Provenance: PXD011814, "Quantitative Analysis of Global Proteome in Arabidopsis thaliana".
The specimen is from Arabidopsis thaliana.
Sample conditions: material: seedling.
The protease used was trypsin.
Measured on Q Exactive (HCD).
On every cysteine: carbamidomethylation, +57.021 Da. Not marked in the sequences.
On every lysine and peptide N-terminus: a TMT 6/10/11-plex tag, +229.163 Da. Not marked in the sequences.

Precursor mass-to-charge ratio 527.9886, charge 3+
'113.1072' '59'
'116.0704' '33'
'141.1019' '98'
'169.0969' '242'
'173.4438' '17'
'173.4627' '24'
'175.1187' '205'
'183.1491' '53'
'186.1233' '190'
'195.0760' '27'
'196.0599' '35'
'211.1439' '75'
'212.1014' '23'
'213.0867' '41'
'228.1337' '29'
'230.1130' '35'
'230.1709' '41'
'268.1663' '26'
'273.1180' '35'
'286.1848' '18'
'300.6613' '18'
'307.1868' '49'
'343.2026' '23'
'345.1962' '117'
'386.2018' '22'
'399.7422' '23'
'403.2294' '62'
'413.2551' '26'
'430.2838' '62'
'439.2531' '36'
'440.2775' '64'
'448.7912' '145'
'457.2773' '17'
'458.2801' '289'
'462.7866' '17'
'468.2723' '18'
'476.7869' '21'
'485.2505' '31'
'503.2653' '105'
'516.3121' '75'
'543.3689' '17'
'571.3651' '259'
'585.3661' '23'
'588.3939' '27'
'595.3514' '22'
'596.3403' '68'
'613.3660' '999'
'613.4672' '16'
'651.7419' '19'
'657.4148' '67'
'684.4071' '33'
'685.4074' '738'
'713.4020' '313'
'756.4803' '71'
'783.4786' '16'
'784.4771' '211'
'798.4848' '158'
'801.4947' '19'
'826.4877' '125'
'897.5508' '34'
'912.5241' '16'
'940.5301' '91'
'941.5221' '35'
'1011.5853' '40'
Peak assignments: no ion series assigned
Candidates, best first: unidentified